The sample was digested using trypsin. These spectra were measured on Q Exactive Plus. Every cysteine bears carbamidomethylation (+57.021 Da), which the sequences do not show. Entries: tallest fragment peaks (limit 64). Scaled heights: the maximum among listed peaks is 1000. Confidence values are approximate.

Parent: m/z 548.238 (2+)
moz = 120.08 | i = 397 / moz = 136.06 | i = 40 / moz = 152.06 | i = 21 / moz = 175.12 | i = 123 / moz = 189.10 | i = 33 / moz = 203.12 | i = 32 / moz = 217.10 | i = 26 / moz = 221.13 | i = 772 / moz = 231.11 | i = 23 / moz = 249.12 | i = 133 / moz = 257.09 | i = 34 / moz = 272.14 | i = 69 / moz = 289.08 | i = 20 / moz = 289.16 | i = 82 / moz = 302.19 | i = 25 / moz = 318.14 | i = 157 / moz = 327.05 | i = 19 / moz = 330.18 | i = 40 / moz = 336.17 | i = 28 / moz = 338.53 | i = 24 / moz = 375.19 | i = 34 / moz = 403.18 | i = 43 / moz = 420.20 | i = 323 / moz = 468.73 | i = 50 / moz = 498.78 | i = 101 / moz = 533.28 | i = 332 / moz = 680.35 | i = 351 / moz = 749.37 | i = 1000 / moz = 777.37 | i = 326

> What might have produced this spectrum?
TFS[Phospho]FLMNR
Confidence: 99%

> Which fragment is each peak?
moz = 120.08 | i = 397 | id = immonium F / moz = 136.06 | i = 40 | id = ? / moz = 152.06 | i = 21 | id = ? / moz = 175.12 | i = 123 | id = y1+ / moz = 189.10 | i = 33 | id = ? / moz = 203.12 | i = 32 | id = ? / moz = 217.10 | i = 26 | id = ? / moz = 221.13 | i = 772 | id = a2+ / moz = 231.11 | i = 23 | id = b2-H2O+ / moz = 249.12 | i = 133 | id = b2+ / moz = 257.09 | i = 34 | id = ? / moz = 272.14 | i = 69 | id = y2-NH3+ / moz = 289.08 | i = 20 | id = ? / moz = 289.16 | i = 82 | id = y2+ / moz = 302.19 | i = 25 | id = ? / moz = 318.14 | i = 157 | id = b3-H3PO4+ / moz = 327.05 | i = 19 | id = ? / moz = 330.18 | i = 40 | id = ? / moz = 336.17 | i = 28 | id = ? / moz = 338.53 | i = 24 | id = ? / moz = 375.19 | i = 34 | id = y6-H3PO4++ / moz = 403.18 | i = 43 | id = y3-NH3+ / moz = 420.20 | i = 323 | id = y3+ / moz = 468.73 | i = 50 | id = ? / moz = 498.78 | i = 101 | id = ? / moz = 533.28 | i = 332 | id = y4+ / moz = 680.35 | i = 351 | id = y5+ / moz = 749.37 | i = 1000 | id = y6-H3PO4+ / moz = 777.37 | i = 326 | id = ?

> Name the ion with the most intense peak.
The signal at m/z 749.37 corresponds to y6-H3PO4+, namely the last 6 residues (SFLMNR), charge 1+ after loss of phosphoric acid.

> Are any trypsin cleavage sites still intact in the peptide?
None.

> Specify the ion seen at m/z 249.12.
m/z 249.12 represents b2+, namely the first 2 residues (TF), charge 1+.

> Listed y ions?
y1, y2, y3, y4 and y5.